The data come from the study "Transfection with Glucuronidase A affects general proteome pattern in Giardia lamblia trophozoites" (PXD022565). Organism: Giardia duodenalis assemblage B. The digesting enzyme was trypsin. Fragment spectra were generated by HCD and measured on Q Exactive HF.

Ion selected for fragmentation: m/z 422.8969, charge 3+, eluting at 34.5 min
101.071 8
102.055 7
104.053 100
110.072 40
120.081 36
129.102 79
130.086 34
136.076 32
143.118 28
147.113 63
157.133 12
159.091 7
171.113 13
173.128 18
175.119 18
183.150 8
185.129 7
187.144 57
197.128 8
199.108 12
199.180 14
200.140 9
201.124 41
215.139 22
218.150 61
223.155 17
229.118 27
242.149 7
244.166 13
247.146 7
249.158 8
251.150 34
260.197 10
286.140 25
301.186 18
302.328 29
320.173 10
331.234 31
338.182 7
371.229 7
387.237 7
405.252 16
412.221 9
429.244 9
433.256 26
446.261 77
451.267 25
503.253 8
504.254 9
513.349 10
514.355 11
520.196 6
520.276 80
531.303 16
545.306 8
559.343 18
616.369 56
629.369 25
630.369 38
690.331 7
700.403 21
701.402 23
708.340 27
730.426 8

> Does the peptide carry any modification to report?
No, there is none to report.

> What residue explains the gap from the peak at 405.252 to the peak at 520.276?
The gap comes to 115.024. The residue that fits is aspartate (D), residue mass 115.027.

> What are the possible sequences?
KYIDMGLDIAK
Match confidence: very high, 99%

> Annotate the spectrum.
104.05 -> Imm-M; 129.10 -> y1-18; 130.09 -> y1-17; 136.08 -> Imm-Y; 143.12 -> internal GL-28; 147.11 -> y1; 157.13 -> internal IA-28; 171.11 -> internal GL; 185.13 -> internal IA; 200.14 -> y2-18; 201.12 -> y2-17; 218.15 -> y2; 229.12 -> internal ID; 286.14 -> internal GLD; 331.23 -> y3; 387.24 -> b3-18; 405.25 -> b3; 446.26 -> y4; 503.25 -> b4-17; 520.28 -> b4; 559.34 -> y5; 616.37 -> y6; 690.33 -> b6-18; 708.34 -> b6
Apparently also in the isolation window: HISIIASLQGPK (3+, m/z 421.92): 244.17 -> y2; 251.15 -> b2; 301.19 -> y3; 338.18 -> b3; 429.24 -> y4; 451.27 -> b4; 700.40 -> y7